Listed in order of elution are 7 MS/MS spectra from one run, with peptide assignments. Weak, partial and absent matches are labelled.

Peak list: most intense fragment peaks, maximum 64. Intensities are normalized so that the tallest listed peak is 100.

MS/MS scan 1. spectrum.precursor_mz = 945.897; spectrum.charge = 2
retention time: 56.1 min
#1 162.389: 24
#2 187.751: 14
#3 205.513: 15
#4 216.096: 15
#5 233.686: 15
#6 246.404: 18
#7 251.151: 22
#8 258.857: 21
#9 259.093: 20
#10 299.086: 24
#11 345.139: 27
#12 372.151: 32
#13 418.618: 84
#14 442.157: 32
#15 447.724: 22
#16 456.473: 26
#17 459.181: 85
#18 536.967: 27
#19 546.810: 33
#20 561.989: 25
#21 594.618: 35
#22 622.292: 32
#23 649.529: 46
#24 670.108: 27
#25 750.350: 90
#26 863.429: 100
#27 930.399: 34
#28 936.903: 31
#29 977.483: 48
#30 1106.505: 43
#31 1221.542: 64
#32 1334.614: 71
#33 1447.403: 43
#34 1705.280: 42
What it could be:
#1 HLQNEQLNEDLNS[Phospho]QE (0.99)
Ions assigned: b2+ (251.151) | y2-NH3+ (259.093) | y3-H3PO4+ (345.139) | int(QNE) (372.151) | y4-H3PO4+ (459.181) | b5+ (622.292) | b6+ (750.350) | b7+ (863.429) | prec-H2O++ (936.903) | b8+ (977.483) | b9+ (1106.505) | b10+ (1221.542) | b11+ (1334.614)

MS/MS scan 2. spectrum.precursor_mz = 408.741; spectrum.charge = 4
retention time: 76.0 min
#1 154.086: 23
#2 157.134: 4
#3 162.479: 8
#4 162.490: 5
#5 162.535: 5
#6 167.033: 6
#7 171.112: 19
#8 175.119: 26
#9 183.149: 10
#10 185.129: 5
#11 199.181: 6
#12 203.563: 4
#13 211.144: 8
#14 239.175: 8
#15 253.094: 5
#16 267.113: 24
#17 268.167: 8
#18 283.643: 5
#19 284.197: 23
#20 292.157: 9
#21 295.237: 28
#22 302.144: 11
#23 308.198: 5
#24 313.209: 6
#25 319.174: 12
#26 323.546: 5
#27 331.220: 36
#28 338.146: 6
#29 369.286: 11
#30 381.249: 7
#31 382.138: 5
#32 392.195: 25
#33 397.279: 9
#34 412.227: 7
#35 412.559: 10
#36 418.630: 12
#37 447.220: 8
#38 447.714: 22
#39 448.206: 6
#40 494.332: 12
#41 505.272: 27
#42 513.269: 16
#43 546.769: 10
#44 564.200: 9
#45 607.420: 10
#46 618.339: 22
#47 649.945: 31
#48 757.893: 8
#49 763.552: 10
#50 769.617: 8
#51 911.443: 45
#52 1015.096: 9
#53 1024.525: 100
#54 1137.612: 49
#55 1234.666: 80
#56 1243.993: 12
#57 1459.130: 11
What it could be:
#1 VALLPLLQAEHDRR with an M+1 precursor (0.99)
Ions assigned: int(AL-CO) (157.134) | b2+ (171.112) | y1+ (175.119) | int(LP-CO) (183.149) | int(AL) (185.129) | int(LP) (211.144) | int(HD) (253.094) | y4-NH3++ (283.643) | b3+ (284.197) | y4++ (292.157) | y2-H2O+ (313.209) | y2+ (331.220) | int(AEH) (338.146) | a4+ (369.286) | int(EHD) (382.138) | y6++ (392.195) | b4+ (397.279) | y10+++ (412.227) | y10+++ isotope (412.559) | y7-H2O++ (447.220) | y7-NH3++ (447.714) | b5+ (494.332) | b6+ (607.420) | y7+ (911.443) | y8+ (1024.525) | y9+ (1137.612) | y10+ (1234.666)

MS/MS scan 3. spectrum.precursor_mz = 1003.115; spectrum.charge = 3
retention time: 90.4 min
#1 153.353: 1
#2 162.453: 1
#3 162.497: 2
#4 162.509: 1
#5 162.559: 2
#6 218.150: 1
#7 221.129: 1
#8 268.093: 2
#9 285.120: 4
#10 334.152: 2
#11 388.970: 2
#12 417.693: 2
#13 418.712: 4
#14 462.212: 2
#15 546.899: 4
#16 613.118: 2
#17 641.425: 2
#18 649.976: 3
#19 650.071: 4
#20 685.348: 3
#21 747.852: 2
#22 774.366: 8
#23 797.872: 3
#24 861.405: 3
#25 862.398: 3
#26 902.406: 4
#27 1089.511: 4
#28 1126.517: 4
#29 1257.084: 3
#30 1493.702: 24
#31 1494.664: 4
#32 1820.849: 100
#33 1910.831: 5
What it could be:
#1 S[Phospho]QSLTN[Deamidated]TFNIPETPAAQHQSPSQDEAK (0.60)
#2 S[Phospho]QSLTNTFN[Deamidated]IPETPAAQHQSPSQDEAK (0.30)
Ions assigned, assuming the first: y2+ (218.150) | b3-H3PO4+ (285.120) | y7+ (774.366) | y15++ (797.872) | y8+ (861.405) | y16++ (862.398) | y17-NH3++ (902.406) | b10-H3PO4+ (1089.511) | y10+ (1126.517) | y14+ (1493.702) | y17+ (1820.849)

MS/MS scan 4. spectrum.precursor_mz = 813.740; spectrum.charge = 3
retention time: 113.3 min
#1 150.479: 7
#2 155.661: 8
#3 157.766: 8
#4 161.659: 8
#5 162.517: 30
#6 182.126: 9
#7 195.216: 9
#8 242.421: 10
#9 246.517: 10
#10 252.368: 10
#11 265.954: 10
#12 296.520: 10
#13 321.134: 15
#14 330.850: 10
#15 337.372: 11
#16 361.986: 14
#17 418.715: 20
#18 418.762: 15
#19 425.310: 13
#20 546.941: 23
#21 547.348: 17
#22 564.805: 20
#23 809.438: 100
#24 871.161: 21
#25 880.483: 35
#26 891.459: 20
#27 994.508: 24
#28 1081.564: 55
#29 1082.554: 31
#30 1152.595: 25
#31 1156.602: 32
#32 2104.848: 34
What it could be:
#1 LKDLN[Deamidated]GQADSLMASNAFDTSLVK (0.85)
Ions assigned: y5+ (547.348) | y7+ (809.438) | y8+ (880.483) | y9+ (994.508) | y10+ (1081.564) | y11+ (1152.595) | b11+ (1156.602)

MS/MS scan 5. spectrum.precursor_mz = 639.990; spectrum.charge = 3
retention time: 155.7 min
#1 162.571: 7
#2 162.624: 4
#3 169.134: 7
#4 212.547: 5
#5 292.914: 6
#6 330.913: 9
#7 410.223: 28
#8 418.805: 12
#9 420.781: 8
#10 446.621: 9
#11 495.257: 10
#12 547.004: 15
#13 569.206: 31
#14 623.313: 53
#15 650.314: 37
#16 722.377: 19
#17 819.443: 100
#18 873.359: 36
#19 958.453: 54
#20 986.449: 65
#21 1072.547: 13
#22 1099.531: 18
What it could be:
#1 LAMQEFMILPVGASNFK with a sodium ion in place of a proton (+21.982 Da) (unlocalised) (0.40)
Ions assigned: y8++ (410.223) | y4+ (495.257) | y6+ (623.313) | y7+ (722.377) | y8+ (819.443) | b7+ (873.359) | a8+ (958.453) | b8+ (986.449) | b9+ (1099.531)

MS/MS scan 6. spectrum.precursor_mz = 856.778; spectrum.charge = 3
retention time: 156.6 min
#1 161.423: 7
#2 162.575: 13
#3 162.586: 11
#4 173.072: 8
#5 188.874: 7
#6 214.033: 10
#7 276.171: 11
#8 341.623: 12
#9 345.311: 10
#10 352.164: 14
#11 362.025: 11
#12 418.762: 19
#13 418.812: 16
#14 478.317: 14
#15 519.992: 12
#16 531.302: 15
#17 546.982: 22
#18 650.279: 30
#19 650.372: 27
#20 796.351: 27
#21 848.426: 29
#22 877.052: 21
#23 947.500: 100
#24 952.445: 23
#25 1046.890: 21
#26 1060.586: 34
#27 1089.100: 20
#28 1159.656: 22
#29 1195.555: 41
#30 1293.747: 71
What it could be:
#1 GFFKPGDVVIVLTGWRPGSGYTNT (0.90)
Ions assigned: int(FK) (276.171) | b3+ (352.164) | y8+ (796.351) | b8+ (848.426) | b9+ (947.500) | y9+ (952.445) | b10+ (1060.586) | b11+ (1159.656) | y11+ (1195.555)

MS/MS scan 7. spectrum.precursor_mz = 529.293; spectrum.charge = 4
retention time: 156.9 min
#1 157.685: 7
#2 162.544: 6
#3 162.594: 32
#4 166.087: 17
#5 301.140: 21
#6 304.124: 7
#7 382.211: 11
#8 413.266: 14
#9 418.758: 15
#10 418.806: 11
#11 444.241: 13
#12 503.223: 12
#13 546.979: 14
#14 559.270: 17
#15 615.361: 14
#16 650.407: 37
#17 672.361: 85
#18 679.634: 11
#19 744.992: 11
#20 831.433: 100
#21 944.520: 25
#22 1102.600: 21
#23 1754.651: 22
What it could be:
#1 SKIDDLVGALSALSELHAFK (0.90)
Ions assigned: b4+ (444.241) | b5+ (559.270) | y5+ (615.361) | b6+ (672.361) | y7+ (831.433) | y8+ (944.520) | y10+ (1102.600)

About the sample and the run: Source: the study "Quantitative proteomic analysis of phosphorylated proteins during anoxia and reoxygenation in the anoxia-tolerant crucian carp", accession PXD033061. This one is from Carassius carassius. Sample details: material: brain; extract: phosphopeptides (TiO2 enrichment). The peptides come from proteins digested with trypsin. MS instrument: Q Exactive.